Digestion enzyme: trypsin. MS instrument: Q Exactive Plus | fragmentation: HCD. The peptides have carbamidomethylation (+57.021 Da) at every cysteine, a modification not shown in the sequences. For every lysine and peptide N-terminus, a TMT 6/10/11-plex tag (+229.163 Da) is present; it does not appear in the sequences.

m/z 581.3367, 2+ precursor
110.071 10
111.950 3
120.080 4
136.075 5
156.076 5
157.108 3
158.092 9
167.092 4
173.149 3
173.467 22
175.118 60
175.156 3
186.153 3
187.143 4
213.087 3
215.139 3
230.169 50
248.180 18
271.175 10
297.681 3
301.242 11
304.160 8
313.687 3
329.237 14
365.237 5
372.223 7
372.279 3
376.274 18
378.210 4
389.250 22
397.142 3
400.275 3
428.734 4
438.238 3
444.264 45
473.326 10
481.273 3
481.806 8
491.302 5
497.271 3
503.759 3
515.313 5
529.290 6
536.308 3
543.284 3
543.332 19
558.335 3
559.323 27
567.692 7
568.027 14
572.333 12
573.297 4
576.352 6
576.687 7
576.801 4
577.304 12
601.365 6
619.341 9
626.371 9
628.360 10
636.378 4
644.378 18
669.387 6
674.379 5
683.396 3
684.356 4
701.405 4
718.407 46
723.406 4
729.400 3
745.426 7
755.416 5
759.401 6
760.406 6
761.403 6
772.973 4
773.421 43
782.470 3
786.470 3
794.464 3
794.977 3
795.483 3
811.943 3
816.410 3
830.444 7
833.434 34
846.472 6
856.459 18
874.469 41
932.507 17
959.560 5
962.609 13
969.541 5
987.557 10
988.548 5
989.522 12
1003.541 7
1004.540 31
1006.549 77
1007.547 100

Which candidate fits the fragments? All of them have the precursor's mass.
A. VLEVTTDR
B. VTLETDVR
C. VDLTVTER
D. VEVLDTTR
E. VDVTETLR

E. Series b and y, matched ions: 4 for A, 4 for B, 7 for C, 4 for D and 12 for E.

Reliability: secure
What each peak is: 175.118 -> y1; 389.250 -> y3; 619.341 -> y5; 718.407 -> y6; 833.434 -> y7; 329.237 -> b1; 444.264 -> b2; 543.332 -> b3; 644.378 -> b4; 773.421 -> b5; 874.469 -> b6; 987.557 -> b7; 157.108 -> y1-H2O; 158.092 -> y1-NH3; 271.175 -> y2-NH3; 372.223 -> y3-NH3; 816.410 -> y7-NH3; 626.371 -> b4-H2O; 755.416 -> b5-H2O; 856.459 -> b6-H2O; 969.541 -> b7-H2O; 301.242 -> a1; 745.426 -> a5; 846.472 -> a6; 959.560 -> a7; 572.333 -> prec-H2O(2+); 230.169 -> intact tag